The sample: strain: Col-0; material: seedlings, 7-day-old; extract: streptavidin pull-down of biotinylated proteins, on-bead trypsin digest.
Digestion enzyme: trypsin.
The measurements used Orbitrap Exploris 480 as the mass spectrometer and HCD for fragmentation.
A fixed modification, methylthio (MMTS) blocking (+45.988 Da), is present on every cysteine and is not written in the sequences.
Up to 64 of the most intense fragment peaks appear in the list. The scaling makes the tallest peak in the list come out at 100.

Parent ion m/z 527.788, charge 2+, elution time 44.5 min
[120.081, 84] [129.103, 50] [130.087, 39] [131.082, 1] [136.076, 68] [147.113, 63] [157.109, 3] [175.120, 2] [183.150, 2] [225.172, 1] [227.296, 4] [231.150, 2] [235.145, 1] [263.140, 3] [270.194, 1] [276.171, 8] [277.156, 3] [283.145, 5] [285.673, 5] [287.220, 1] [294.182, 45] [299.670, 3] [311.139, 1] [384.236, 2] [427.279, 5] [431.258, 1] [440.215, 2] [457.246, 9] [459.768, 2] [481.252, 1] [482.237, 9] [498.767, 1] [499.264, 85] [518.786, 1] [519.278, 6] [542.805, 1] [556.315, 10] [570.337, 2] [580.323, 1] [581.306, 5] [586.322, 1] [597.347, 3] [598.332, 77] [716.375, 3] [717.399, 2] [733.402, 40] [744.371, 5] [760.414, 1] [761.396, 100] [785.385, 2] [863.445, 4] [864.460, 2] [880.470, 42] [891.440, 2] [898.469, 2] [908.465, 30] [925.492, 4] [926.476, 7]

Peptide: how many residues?
A total of 8 residues.

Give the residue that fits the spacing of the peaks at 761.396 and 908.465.
Observed 147.069, residue mass 147.068, matched to phenylalanine (F).

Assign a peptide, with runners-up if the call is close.
RINDVYFK
Assignment confidence: very high, 99%
Not ruled out: none

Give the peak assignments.
  120.081 imm(F)
  129.103 y_1-H2O
  130.087 y_1-NH3
  136.076 imm(Y)
  147.113 y_1
  235.145 internal VY-CO
  263.140 internal VY
  270.194 b_2
  276.171 y_2-H2O
  277.156 y_2-NH3
  283.145 internal YF-CO
  294.182 y_2
  299.670 b_5++
  311.139 internal YF
  384.236 b_3
  440.215 y_3-NH3
  457.246 y_3
  481.252 b_4-H2O
  482.237 b_4-NH3
  499.264 b_4
  518.786 precursor-H2O++
  519.278 precursor-NH3++
  556.315 y_4
  570.337 a_5
  580.323 b_5-H2O
  581.306 b_5-NH3
  598.332 b_5
  733.402 a_6
  744.371 b_6-NH3
  761.396 b_6
  785.385 y_6
  880.470 a_7
  891.440 b_7-NH3
  898.469 y_7
  908.465 b_7

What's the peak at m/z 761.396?
The peak at m/z 761.396 is the ion b_6, which here means the first 6 residues (RINDVY), charge 1+.

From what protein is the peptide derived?
Eukaryotic translation initiation factor isoform 4G-1 (EIF(ISO)4G1, Q93ZT6), residues 405 to 412; the same sequence is also encoded elsewhere (other genes: 1).

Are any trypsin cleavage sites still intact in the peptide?
1 missed, following R1.

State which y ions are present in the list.
y1, y2, y3, y4, y6 and y7.